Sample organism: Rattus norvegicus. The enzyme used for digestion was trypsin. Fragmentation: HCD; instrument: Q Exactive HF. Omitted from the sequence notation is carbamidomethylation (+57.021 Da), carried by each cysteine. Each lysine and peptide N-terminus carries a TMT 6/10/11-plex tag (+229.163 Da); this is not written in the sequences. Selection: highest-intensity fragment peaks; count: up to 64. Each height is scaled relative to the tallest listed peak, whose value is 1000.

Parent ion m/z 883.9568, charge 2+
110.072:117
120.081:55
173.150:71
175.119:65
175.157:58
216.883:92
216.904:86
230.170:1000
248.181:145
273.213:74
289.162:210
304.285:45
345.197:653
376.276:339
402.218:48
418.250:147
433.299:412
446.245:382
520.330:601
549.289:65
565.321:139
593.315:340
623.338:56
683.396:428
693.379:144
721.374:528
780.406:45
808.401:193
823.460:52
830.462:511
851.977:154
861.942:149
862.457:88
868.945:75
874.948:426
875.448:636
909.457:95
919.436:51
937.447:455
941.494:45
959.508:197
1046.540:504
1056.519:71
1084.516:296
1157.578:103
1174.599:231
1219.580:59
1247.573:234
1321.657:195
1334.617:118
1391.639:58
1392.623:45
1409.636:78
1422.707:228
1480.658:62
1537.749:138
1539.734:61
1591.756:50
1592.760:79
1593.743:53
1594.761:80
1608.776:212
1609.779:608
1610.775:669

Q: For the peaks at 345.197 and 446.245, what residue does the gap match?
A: Observed difference: 101.048. Matching residue: threonine (T). Residue mass: 101.048.

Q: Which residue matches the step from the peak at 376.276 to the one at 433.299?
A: The gap amounts to 57.023; the matching residue is glycine (G) at residue mass 57.021.

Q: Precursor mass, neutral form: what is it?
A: Neutral mass: 1765.899 Da; formula: (m/z − 1.00728) × 2.

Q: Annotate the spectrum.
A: y1 (376.276), y2 (433.299), y3 (520.330), y4 (683.396), y5 (830.462), y6 (959.508), y7 (1046.540), y8 (1174.599), y9 (1321.657), y10 (1422.707), b1 (345.197), b2 (446.245), b3 (593.315), b4 (721.374), b5 (808.401), b6 (937.447), b7 (1084.516), b8 (1247.573), b9 (1334.617), b10 (1391.639), y6-H2O (941.494), y8-NH3 (1157.578), b6-H2O (919.436), a2 (418.250), a3 (565.321), a4 (693.379), a5 (780.406), a6 (909.457), a7 (1056.519), a8 (1219.580), precursor-H2O^2 (874.948), precursor-NH3^2 (875.448), imm. F (120.081), cleaved tag (230.170)

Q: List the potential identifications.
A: DTFQSEFYSGK (0.99)

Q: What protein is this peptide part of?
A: Serine protease inhibitor A3N (Serpina3n, P09006), residues 223 to 233; the same sequence is also encoded elsewhere (other genes: 1).

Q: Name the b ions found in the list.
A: b1, b2, b3, b4, b5, b6, b7, b8, b9 and b10.